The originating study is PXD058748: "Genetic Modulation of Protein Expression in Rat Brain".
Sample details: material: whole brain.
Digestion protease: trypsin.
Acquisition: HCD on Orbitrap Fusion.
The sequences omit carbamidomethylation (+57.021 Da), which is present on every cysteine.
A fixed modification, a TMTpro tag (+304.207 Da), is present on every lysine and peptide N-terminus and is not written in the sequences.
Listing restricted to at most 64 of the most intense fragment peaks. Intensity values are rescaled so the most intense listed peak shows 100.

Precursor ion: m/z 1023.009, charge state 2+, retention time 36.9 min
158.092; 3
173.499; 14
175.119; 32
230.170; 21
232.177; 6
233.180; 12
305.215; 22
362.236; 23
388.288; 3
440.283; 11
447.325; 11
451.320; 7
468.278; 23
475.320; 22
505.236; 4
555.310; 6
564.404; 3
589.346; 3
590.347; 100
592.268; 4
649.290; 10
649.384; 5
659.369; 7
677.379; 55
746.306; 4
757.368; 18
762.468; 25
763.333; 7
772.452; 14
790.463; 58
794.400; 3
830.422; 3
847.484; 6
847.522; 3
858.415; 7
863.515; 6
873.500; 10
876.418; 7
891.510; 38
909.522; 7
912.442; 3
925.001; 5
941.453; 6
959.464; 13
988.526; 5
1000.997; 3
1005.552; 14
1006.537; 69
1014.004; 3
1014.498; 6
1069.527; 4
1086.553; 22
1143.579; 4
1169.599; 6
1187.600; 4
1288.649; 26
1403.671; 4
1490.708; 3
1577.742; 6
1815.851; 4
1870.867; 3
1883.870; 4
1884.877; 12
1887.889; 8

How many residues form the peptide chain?
16 residues in total.

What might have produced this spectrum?
YSSDTTPLLNGSSQDR, probability 99%

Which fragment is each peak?
175.12 = y1, 505.24 = y4, 592.27 = y5, 649.29 = y6, 763.33 = y7, 876.42 = y8, 1086.55 = y10, 1187.60 = y11, 1288.65 = y12, 1403.67 = y13, 1490.71 = y14, 1577.74 = y15, 468.28 = b1, 555.31 = b2, 757.37 = b4, 858.42 = b5, 959.46 = b6, 1169.60 = b8, 158.09 = y1-NH3, 746.31 = y7-NH3, 1069.53 = y10-NH3, 941.45 = b6-H2O, 440.28 = a1, 830.42 = a5, 1014.00 = parent-H2O++, 1014.50 = parent-NH3++, 305.22 = tag ion

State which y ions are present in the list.
y1, y4, y5, y6, y7, y8, y10, y11, y12, y13, y14 and y15.

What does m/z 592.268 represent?
m/z 592.268 is assigned as y5, that is, the last 5 residues (SSQDR), charge 1+.

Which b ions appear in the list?
b1, b2, b4, b5, b6 and b8.